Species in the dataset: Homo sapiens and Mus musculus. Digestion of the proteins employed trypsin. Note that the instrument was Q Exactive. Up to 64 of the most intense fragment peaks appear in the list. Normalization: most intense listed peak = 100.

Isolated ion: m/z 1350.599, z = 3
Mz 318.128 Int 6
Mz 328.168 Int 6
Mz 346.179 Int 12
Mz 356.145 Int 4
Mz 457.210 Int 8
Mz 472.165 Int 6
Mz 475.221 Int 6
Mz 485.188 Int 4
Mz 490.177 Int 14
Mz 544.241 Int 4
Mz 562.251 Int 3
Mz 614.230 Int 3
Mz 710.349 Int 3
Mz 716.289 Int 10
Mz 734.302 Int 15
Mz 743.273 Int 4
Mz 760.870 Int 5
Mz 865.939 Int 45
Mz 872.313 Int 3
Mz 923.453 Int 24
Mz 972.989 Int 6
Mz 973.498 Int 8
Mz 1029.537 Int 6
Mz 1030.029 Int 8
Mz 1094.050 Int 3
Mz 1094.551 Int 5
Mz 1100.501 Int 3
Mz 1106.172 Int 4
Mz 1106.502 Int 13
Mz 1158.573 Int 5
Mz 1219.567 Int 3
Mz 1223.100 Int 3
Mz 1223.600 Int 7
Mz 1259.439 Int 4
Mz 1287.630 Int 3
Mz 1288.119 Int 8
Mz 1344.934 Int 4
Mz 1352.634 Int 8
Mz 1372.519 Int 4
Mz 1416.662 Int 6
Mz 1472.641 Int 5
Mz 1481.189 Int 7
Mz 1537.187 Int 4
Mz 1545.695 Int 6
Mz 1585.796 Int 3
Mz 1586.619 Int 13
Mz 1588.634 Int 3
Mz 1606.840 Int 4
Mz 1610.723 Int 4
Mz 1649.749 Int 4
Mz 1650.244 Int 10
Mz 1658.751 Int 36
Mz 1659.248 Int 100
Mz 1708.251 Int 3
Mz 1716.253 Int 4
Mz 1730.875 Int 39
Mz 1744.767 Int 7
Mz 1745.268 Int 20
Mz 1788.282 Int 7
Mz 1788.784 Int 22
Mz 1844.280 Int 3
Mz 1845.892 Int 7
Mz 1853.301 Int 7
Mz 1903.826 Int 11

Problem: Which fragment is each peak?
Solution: 318.13 (int. TES), 328.17 (b_3-H2O), 346.18 (b_3), 356.15 (int. PEE), 457.21 (b_4-H2O), 475.22 (b_4), 485.19 (int. PEEE), 544.24 (b_5-H2O), 562.25 (b_5), 614.23 (int. PEEEE), 710.35 (y_11++), 716.29 (b_7-H2O), 734.30 (b_7), 743.27 (int. PEEEEE), 760.87 (y_12++), 865.94 (y_14++), 923.45 (y_15++), 972.99 (y_16++), 973.50 (y_16++ M+1), 1029.54 (y_17++), 1094.05 (y_18++), 1094.55 (y_18++ M+1), 1158.57 (y_19++), 1219.57 (y_9), 1223.10 (y_20++), 1223.60 (y_20++ M+1), 1287.63 (y_21++), 1344.93 (prec-NH3+++), 1416.66 (y_23++), 1481.19 (y_24++), 1537.19 (y_25-NH3++), 1545.70 (y_25++), 1649.75 (y_27-H2O++), 1650.24 (y_27-NH3++), 1658.75 (y_27++), 1659.25 (y_27++ M+1), 1716.25 (y_28++), 1730.88 (y_14), 1744.77 (y_29++), 1745.27 (y_29++ M+1), 1788.28 (y_30++), 1788.78 (y_30++ M+1), 1844.28 (y_31-NH3++), 1845.89 (y_15)

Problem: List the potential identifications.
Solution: MLTESGDPEEEEEEEEELVDPLTTVREQC[Carbamidomethyl]EQLEK
Estimated probability: 0.99

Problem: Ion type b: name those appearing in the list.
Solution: b3, b4, b5 and b7.